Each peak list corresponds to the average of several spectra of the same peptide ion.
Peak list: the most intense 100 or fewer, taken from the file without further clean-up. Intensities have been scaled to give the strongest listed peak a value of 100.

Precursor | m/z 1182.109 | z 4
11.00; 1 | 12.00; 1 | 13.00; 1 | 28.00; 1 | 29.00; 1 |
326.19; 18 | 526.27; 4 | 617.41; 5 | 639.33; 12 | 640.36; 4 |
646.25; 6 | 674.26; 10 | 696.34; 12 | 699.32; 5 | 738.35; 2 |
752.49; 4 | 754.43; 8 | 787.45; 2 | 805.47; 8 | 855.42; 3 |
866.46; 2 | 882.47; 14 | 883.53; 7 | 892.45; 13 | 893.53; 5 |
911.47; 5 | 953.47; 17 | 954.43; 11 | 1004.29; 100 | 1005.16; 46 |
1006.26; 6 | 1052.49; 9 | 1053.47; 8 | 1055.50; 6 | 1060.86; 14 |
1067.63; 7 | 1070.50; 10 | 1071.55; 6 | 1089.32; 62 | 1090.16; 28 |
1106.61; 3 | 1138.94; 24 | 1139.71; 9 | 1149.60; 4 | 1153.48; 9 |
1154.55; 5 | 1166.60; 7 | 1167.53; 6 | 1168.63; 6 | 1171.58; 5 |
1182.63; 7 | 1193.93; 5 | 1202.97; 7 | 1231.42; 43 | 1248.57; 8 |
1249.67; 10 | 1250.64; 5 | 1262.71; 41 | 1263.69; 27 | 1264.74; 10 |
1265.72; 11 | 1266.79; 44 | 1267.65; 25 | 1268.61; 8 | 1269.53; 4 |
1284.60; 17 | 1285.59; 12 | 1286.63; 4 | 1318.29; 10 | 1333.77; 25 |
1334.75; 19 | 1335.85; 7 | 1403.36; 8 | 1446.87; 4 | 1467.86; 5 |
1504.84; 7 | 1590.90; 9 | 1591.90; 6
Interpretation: VSFSYDGNTVTLPVEIAEGLTAGQVGLPMGMSGIAPVLAGAHLEDLK
ID confidence: high, 90%
Calculated monoisotopic mass: 4724.4081 Da; Bonds covered: 20 of 46; Protein match: NADH-quinone oxidoreductase subunit G (nuoG, P33602); Taxon: Escherichia coli; Residues whose order the peaks leave open: V1-D6, G7-V10, P13-E15, I16-T21, G23-Q24, P28-M31, P36-L38, G40-A41, L43-K47
Peak identities:
617.41,y5
699.32,b6
738.35,b7-H2O
752.49,y15^2
754.43,y6
805.47,b15^2
882.47,y8
883.53,y8 isotope
953.47,y9
954.43,y9 isotope
1004.29,y20^2
1052.49,b10-H2O
1060.86,y21^2
1070.50,b10
1071.55,b10 isotope
1089.32,y22^2
1138.94,y23^2
1153.48,b11-H2O
1171.58,b11
1231.42,y25^2
1262.71,y12
1263.69,y12 isotope
1266.79,y26^2
1284.60,b12
1285.59,b12 isotope
1333.77,y13
1334.75,y13 isotope
1446.87,y14
1590.90,y16
1591.90,y16 isotope

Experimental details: The origin of the sample is Escherichia coli. Fragmentation used: HCD. Low-resolution MS/MS; allow 0.5 m/z on fragment masses.